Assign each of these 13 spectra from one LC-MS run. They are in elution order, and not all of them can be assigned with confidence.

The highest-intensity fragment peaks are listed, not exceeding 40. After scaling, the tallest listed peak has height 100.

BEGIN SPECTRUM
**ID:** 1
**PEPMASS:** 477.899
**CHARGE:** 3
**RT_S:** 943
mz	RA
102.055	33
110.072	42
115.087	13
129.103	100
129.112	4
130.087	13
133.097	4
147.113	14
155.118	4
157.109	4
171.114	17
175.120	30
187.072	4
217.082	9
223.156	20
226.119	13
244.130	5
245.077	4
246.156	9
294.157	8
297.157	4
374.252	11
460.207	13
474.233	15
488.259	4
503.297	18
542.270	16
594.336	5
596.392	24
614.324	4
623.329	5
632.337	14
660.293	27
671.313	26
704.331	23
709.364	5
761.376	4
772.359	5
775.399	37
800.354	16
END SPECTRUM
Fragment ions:
102.055 immonium E
175.120 y1
671.313 b7
503.297 y4
800.354 b8
542.270 b6
632.337 y5
374.252 y3
246.156 y2
772.359 a8
157.109 y1-H2O
129.112 a1
761.376 y6
614.324 y5-H2O
Top hit: RPSSGGEEEEKAR 0.99
Mods: none; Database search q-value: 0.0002; From protein: Cell cycle and apoptosis regulator protein 2 (Ccar2, Q8VDP4); Residues whose order the peaks leave open: R1-G6

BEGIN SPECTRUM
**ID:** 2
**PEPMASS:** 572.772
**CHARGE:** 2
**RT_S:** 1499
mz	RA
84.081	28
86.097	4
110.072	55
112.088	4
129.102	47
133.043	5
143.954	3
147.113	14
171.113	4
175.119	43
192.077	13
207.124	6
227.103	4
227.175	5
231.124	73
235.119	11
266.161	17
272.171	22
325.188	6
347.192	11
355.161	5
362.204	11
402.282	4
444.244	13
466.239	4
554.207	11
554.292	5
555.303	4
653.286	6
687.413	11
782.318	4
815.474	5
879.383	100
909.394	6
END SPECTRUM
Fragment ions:
879.383 y7
110.072 immonium H
175.119 y1
84.081 immonium K-NH3
266.161 b2
653.286 y5
112.088 immonium R-NH3
Top hit: KHPESEFDR 0.98
Mods: none; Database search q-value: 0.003; From protein: Rho GTPase-activating protein 32 (Arhgap32, Q811P8); Residues whose order the peaks leave open: K1-H2, P3-E4, S5-D8

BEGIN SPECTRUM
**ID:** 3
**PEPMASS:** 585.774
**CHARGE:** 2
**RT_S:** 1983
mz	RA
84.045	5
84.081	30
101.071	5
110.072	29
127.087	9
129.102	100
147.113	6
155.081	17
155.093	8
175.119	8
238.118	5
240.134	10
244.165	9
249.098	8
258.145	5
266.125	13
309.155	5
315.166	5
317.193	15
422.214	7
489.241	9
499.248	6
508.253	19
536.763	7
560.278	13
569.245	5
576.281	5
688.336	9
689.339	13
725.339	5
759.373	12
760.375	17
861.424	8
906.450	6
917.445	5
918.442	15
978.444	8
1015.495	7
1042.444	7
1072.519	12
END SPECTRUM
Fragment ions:
84.081 immonium K-NH3
240.134 b2-H2O
175.119 y1
1042.444 y10
315.166 b3
84.045 immonium E-H2O
238.118 y5-H2O²⁺
258.145 b2
Top hit: KEGFSESSGSR 0.90
Mods: none; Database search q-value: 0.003; From protein: Collagen alpha-5(VI) chain (Col6a5, A6H584); Residues whose order the peaks leave open: F4-S10

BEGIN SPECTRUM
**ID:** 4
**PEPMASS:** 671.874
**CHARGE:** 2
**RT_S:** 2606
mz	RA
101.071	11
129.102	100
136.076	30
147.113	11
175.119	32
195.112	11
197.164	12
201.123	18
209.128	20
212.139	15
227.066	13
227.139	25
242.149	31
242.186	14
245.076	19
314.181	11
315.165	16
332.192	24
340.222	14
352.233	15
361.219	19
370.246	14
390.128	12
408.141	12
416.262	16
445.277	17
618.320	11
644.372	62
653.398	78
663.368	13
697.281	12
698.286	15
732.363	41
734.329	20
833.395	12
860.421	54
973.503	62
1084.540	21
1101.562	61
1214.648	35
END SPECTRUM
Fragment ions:
973.503 y8
1101.562 y9
860.421 y7
732.363 y6
1214.648 y10
175.119 y1
1084.540 y9-NH3
361.219 y3
352.233 b3-H2O
370.246 b3
242.186 b2
663.368 p-NH3²⁺
618.320 y5
101.071 immonium Q
Top hit: KLQLQNQESVR 0.99
Mods: none; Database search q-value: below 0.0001; From protein: SRC kinase signaling inhibitor 1 (Srcin1, A0A571BG39); Residues whose order the peaks leave open: Q7-E8, S9-V10

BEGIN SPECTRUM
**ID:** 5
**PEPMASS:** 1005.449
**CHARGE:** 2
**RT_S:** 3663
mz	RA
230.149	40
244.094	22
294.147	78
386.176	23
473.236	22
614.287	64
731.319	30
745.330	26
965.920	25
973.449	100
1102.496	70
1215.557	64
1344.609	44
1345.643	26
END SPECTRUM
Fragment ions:
973.449 p-CH4SO²⁺
294.147 y2
1102.496 b10
1215.557 b11
614.287 b5
1344.609 b12
230.149 y2-CH4SO
731.319 y6-CH4SO
745.330 b6
386.176 b3
473.236 y4-CH4SO
244.094 internal EN
Top hit: NRDVEMGNSVIEENEM[Oxidation]K 0.90
Mods: oxidation on M16; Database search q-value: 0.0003; From protein: Excitatory amino acid transporter 1 (Slc1a3, P56564); Residues whose order the peaks leave open: N1-D3, V4-E5, G7-V10, E13-E15, M16-K17

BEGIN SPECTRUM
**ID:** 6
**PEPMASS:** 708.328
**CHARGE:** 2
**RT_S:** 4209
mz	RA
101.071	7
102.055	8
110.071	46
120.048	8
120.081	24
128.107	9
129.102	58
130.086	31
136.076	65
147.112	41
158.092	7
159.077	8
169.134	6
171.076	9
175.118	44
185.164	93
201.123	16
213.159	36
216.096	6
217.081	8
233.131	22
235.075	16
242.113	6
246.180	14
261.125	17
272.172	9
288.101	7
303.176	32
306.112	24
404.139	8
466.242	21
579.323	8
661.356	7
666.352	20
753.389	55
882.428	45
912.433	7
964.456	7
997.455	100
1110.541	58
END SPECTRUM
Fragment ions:
997.455 y9
136.076 immonium Y
1110.541 y10
753.389 y7
882.428 y8
175.118 y1
303.176 y3
306.112 b3
233.131 internal M[Oxidation]L-CO
466.242 y4
666.352 y6
261.125 internal M[Oxidation]L
201.123 internal SL
235.075 internal SM[Oxidation]
217.081 internal ES
102.055 immonium E
159.077 b2
579.323 y5
288.101 b3-H2O
158.092 y1-NH3
242.113 b3-CH4SO
Top hit: ASM[Oxidation]LDESSLYGAR 0.99
Mods: oxidation on M3; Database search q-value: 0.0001; Residues whose order the peaks leave open: A1-S2, G11-A12

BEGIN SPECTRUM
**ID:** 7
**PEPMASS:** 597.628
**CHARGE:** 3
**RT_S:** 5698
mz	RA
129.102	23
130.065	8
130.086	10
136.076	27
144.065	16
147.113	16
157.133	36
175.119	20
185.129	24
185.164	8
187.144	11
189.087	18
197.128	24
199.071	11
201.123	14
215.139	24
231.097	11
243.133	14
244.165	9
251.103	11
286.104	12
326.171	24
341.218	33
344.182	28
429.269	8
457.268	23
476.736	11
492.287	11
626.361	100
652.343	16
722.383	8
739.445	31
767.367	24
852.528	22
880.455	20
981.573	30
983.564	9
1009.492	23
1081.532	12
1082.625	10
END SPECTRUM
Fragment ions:
341.218 y3
136.076 immonium Y
129.102 y1-H2O
189.087 a2
147.113 y1
286.104 b3-H2O
1081.532 y10
199.071 b2-H2O
130.086 y1-NH3
244.165 y2
Top hit: DTSVLGHFAYNSASPPK 0.90
Mods: none; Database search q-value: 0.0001; From protein: TBC1 domain family, member 19 (Tbc1d19, Q8VDV7); Residues whose order the peaks leave open: D1-H7, F8-S14

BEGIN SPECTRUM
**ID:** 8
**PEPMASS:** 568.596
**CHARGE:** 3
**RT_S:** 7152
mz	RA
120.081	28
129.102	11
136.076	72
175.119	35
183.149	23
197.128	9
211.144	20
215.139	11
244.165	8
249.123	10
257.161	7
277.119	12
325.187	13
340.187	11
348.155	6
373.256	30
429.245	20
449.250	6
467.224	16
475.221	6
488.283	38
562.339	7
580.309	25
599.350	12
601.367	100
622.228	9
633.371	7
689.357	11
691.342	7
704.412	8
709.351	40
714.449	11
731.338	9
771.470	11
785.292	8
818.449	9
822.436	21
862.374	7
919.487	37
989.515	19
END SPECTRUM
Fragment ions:
136.076 immonium Y
709.351 y5
919.487 y7
175.119 y1
120.081 immonium F
580.309 y4
183.149 internal PL-CO
822.436 y6
211.144 internal PL
467.224 y3
277.119 b2
340.187 internal PLE
249.123 a2
622.228 b5
785.292 b6
691.342 y5-H2O
348.155 b3
Top hit: FEAC[Carbamidomethyl]NYPLELYER 0.99
Mods: carbamidomethylation on C4; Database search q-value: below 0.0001; From protein: Protein kinase C gamma type (Prkcg, P63318); Residues whose order the peaks leave open: F1-E2, C4-N5, Y11-E12

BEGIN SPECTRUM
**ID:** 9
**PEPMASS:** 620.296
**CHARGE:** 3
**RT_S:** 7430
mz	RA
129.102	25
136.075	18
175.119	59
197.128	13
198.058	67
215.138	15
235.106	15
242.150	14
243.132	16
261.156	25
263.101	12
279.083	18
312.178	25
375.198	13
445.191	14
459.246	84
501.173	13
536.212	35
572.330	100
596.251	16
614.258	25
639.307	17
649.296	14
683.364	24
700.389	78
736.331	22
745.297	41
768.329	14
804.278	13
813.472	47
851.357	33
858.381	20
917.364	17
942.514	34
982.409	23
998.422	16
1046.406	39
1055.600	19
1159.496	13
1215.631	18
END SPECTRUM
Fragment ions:
572.330 y4
459.246 y3
700.389 y5
175.119 y1
813.472 y6
1046.406 b8
942.514 y7
312.178 y2
683.364 y5-NH3
982.409 b8-CH4SO
1055.600 y8
1215.631 y9
279.083 b2
917.364 b7
243.132 internal LE
215.138 internal LE-CO
242.150 internal LQ
1159.496 b9
804.278 b6
Top hit: M[Oxidation]MLDHC[Carbamidomethyl]LELQLFHR 0.65; else MM[Oxidation]LDHC[Carbamidomethyl]LELQLFHR 0.35
From protein: Spectrin alpha chain, non-erythrocytic 1 (Sptan1, P16546)

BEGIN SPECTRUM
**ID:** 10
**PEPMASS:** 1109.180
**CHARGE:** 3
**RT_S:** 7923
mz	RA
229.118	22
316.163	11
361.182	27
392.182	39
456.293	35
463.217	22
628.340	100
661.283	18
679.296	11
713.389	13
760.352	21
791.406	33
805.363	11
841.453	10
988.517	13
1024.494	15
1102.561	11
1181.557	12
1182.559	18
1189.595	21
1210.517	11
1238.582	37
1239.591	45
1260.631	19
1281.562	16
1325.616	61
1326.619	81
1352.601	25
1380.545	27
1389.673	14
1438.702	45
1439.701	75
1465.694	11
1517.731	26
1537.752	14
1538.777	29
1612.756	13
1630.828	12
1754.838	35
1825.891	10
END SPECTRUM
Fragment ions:
456.293 y4
1380.545 b12
1517.731 y14
1189.595 y10
1260.631 y11
1389.673 y12
713.389 y6
988.517 y8
1630.828 y15
805.363 b7
1102.561 y9
841.453 y7
Top hit: [Gln->pyro-Glu]-QRDHGEVGMEEEPFALGAEASNFQQEPIAR 0.90
Mods: cyclisation to pyroglutamate on the N-terminus; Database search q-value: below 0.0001; From protein: Synaptopodin (Synpo, Q8CC35); Residues whose order the peaks leave open: Q1-V7, G8-E12, P13-A15, G17-A18, Q25-E26, P27-R30
Likely interfering peptide: DLYANTVLSGGTTMYPGIADR [z=2] - b2 229.118, y3 361.182, b3 392.182, b4 463.217, y6 628.340, y7 791.406, y11 1181.557, y12 1238.582, y13 1325.616, y14 1438.702

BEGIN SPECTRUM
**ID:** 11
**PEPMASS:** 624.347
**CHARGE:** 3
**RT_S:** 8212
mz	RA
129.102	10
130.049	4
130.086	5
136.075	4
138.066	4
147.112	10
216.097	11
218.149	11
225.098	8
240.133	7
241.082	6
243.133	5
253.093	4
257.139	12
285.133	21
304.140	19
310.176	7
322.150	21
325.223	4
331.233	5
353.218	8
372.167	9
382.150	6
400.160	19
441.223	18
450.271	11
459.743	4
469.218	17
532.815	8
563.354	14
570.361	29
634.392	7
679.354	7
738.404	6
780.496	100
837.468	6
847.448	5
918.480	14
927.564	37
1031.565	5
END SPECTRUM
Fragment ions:
216.097 b2
147.112 y1
129.102 y1-H2O
310.176 y2
738.404 y6
837.468 y7
130.086 y1-NH3
136.075 immonium Y
Top hit: TNVIQHDLLVDSLIYK 0.90
Mods: none; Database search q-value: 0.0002; From protein: TBC1 domain family, member 19 (Tbc1d19, Q8VDV7); Residues whose order the peaks leave open: T1-N2, V3-L9, D11-I14

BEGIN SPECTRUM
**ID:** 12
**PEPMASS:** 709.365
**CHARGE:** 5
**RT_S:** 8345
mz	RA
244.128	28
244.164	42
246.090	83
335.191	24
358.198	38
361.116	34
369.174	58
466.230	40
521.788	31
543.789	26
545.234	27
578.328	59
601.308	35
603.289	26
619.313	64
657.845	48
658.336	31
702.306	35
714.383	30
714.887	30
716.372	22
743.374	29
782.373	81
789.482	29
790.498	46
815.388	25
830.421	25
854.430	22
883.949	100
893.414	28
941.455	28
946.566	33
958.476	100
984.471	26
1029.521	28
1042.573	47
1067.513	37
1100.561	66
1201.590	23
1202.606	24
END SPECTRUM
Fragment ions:
958.476 y9
578.328 b6-H2O
369.174 b4-NH3
657.845 y12²⁺
466.230 y4
358.198 b7-H2O²⁺
601.308 y11²⁺
714.887 y13²⁺ M+1
714.383 y13²⁺
941.455 y9-NH3
893.414 b17-NH3²⁺
603.289 y5
543.789 y10²⁺
830.421 y7
335.191 y3
1201.590 y11
716.372 y6
Top hit: QGVTPLHLASQEGHTDMVTLLLDKGANIHMSTK 0.90
Mods: none; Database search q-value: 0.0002; From protein: Ankyrin-2 (Ank2, Q8C8R3); Residues whose order the peaks leave open: Q1-L20, G25-A26, S31-K33

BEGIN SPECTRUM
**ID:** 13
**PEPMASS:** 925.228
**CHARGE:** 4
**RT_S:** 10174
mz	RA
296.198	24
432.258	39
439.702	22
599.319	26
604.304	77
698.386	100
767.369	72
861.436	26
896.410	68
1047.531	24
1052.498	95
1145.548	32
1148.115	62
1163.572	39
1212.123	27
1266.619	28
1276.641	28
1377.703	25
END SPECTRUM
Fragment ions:
698.386 b6
1052.498 y9
604.304 y5
767.369 y6
896.410 y7
1163.572 b10
432.258 y3
1145.548 b10-H2O
1276.641 b11
1266.619 y11
861.436 b7
599.319 b5
1047.531 y19²⁺
296.198 internal PVV
439.702 y7-H2O²⁺
Top hit: [Gln->pyro-Glu]-QYKPVVYSNTIQSLAAIVRAMDTLGVEYGDKER 0.90
Mods: cyclisation to pyroglutamate on the N-terminus; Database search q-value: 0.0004; From protein: Guanine nucleotide-binding protein G(o) subunit alpha (Gnao1, P18872); Residues whose order the peaks leave open: Q1-V5, S8-T10, Q12-L14, A15-D22, T23-L24, G25-V26, G29-D30, K31-R33

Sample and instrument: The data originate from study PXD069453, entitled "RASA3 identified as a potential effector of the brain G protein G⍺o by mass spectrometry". The sample was prepared from Mus musculus. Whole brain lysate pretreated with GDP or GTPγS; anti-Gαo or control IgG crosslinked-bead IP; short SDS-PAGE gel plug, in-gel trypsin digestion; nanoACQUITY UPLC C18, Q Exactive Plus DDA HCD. Sample conditions: material: whole brain lysate immunoprecipitate; treatment: anti-Gαo IP, GDP; dose: 100 µM nucleotide; extract: gel plug in-gel tryptic digest. Peptides were generated by digestion with trypsin. Spectra from Q Exactive Plus.